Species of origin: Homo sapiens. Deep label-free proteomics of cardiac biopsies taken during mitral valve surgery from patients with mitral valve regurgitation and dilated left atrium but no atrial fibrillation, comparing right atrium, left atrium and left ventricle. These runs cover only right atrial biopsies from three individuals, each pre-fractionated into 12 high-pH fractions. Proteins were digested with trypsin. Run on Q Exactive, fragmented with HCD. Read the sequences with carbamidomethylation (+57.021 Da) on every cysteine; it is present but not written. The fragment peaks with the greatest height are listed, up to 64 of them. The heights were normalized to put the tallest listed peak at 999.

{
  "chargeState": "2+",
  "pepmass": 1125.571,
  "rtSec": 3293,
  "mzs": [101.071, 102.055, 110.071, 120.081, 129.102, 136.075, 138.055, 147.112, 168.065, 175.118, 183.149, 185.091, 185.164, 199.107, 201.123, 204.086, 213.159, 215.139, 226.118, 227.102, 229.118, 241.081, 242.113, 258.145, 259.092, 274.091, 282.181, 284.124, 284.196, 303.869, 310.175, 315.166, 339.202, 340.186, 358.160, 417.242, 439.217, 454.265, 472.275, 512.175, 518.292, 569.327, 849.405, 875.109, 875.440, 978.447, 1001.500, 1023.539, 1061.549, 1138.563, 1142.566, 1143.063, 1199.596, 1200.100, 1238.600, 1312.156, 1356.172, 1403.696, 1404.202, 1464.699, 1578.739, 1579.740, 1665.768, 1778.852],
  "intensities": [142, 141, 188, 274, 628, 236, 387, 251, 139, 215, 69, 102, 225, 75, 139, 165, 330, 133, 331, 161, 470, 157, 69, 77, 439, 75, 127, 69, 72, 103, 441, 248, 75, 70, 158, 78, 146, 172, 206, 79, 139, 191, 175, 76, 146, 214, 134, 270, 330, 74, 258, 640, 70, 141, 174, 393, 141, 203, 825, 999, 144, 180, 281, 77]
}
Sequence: IVASTLSNPELFEEW(+15.99)TGNVK
ID confidence: 0.75
Precursor neutral mass: 2249.127 Da
Labelled peaks: imm E 102.06, imm F 120.08, y1-H2O 129.10, y1 147.11, a2 185.16, b2 213.16, VAS internal 258.15, b3 284.20, LSN internal 315.17, PEL internal 340.19, y4 417.24, b5-H2O 454.27, b5 472.28, y5 518.29, y7 849.41, y8 978.45, y10 1238.60, y12 1464.70, y13 1578.74, y13 isotope 1579.74, y14 1665.77, y15 1778.85